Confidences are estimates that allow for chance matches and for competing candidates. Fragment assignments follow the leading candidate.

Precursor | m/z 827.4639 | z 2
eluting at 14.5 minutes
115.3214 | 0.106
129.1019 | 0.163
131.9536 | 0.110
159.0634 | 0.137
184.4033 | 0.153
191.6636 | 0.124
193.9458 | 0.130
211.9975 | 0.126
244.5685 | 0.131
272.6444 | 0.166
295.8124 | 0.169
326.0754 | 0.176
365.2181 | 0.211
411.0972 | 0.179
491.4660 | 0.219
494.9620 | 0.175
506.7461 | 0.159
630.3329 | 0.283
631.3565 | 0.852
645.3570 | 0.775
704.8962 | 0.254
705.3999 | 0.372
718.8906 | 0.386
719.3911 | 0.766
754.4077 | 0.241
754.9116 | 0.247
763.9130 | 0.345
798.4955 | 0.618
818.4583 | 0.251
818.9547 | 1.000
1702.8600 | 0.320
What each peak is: 365.2181 [y3 +FAK], 630.3329 [y6 +AGH], 798.4955 [b7], 645.3570 [b12^2], 718.8906 [b13^2 +F], 754.4077 [b14^2 +A], 129.1019 [y1-H2O], 818.4583 [prec-H2O^2], 818.9547 [prec-NH3^2], 754.9116 [b14^2+i]
First choice: KANRVTKPEAGHFAK, 90%
Mods: none
Molecular formula: C73H120N24O20
Theoretical neutral mass: 1652.9111 Da
Precursor error: +1.3 ppm
Bond coverage: 5 of 14
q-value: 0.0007

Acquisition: Recorded for this sample: method: data-dependent acquisition. The proteins were cleaved with trypsin. Acquired with HCD fragmentation.